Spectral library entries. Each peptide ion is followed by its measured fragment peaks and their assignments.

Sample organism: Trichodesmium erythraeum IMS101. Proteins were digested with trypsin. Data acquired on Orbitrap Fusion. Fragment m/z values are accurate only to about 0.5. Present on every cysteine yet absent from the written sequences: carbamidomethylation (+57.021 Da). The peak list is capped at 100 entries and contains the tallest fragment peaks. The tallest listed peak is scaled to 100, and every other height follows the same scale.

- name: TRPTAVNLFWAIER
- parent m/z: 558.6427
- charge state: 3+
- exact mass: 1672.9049
mass_to_charge:129.1 i:10.5
mass_to_charge:136.1 i:20.8
mass_to_charge:147.2 i:11.4
mass_to_charge:159.1 i:25.1 ion:W immonium
mass_to_charge:171.1 i:33.6
mass_to_charge:175.1 i:21.9 ion:y1
mass_to_charge:183.1 i:15.3
mass_to_charge:185.2 i:17.7
mass_to_charge:199.1 i:25.1
mass_to_charge:200.1 i:9.0
mass_to_charge:201.1 i:11.2
mass_to_charge:211.1 i:12.5
mass_to_charge:217.1 i:9.8
mass_to_charge:229.2 i:13.7
mass_to_charge:233.2 i:33.1
mass_to_charge:234.1 i:9.4
mass_to_charge:241.1 i:10.6 ion:b2-17
mass_to_charge:242.1 i:15.8
mass_to_charge:257.2 i:15.5
mass_to_charge:258.1 i:34.5 ion:b2
mass_to_charge:261.1 i:18.3
mass_to_charge:275.2 i:31.4
mass_to_charge:286.1 i:11.1 ion:y2-18
mass_to_charge:300.1 i:11.3
mass_to_charge:301.2 i:11.1
mass_to_charge:314.1 i:18.5
mass_to_charge:327.2 i:13.9 ion:a3
mass_to_charge:329.2 i:10.6
mass_to_charge:329.7 i:9.8
mass_to_charge:332.2 i:9.0
mass_to_charge:341.2 i:13.1
mass_to_charge:343.2 i:9.6
mass_to_charge:353.2 i:10.2
mass_to_charge:358.1 i:9.6
mass_to_charge:371.2 i:11.3
mass_to_charge:385.1 i:26.7
mass_to_charge:388.3 i:17.5
mass_to_charge:389.3 i:10.2
mass_to_charge:398.2 i:12.8
mass_to_charge:403.1 i:9.0
mass_to_charge:404.2 i:10.1
mass_to_charge:413.2 i:21.3
mass_to_charge:414.2 i:15.9
mass_to_charge:417.2 i:21.2 ion:y3
mass_to_charge:427.2 i:19.9 ion:b8^2+
mass_to_charge:429.2 i:9.5
mass_to_charge:447.2 i:10.7
mass_to_charge:457.6 i:9.1
mass_to_charge:459.0 i:9.6
mass_to_charge:484.6 i:10.4
mass_to_charge:488.3 i:39.1 ion:y4
mass_to_charge:489.3 i:12.9 ion:y4 13C
mass_to_charge:496.2 i:9.4
mass_to_charge:501.3 i:13.9
mass_to_charge:526.2 i:11.9
mass_to_charge:527.3 i:44.6 ion:b5
mass_to_charge:530.3 i:15.5
mass_to_charge:533.2 i:9.5
mass_to_charge:550.1 i:11.2
mass_to_charge:555.3 i:11.3
mass_to_charge:563.9 i:9.0
mass_to_charge:586.3 i:10.3
mass_to_charge:598.4 i:14.4
mass_to_charge:611.3 i:9.3
mass_to_charge:612.2 i:14.4
mass_to_charge:613.2 i:9.2
mass_to_charge:626.4 i:28.9 ion:b6
mass_to_charge:628.2 i:14.1
mass_to_charge:630.3 i:31.1
mass_to_charge:631.3 i:19.7
mass_to_charge:663.3 i:31.0
mass_to_charge:664.2 i:12.8
mass_to_charge:674.4 i:100.0 ion:y5
mass_to_charge:675.3 i:37.9 ion:y5 13C
mass_to_charge:681.3 i:8.9
mass_to_charge:696.3 i:10.8
mass_to_charge:701.4 i:37.2
mass_to_charge:702.4 i:49.4
mass_to_charge:712.4 i:16.9
mass_to_charge:723.4 i:10.1
mass_to_charge:740.4 i:93.5 ion:b7
mass_to_charge:741.4 i:39.8 ion:b7 13C
mass_to_charge:742.4 i:14.8
mass_to_charge:745.5 i:9.4
mass_to_charge:760.3 i:13.6
mass_to_charge:775.3 i:18.4
mass_to_charge:800.5 i:41.5
mass_to_charge:801.5 i:21.8
mass_to_charge:821.4 i:49.9 ion:y6
mass_to_charge:822.3 i:20.4 ion:y6 13C
mass_to_charge:825.4 i:30.5
mass_to_charge:826.5 i:14.9
mass_to_charge:853.5 i:16.7 ion:b8
mass_to_charge:860.4 i:16.2
mass_to_charge:873.4 i:16.4
mass_to_charge:874.4 i:11.3
mass_to_charge:888.5 i:21.4
mass_to_charge:972.5 i:10.2
mass_to_charge:973.6 i:11.5
mass_to_charge:1000.5 i:12.1 ion:b9
Conf.: 0.99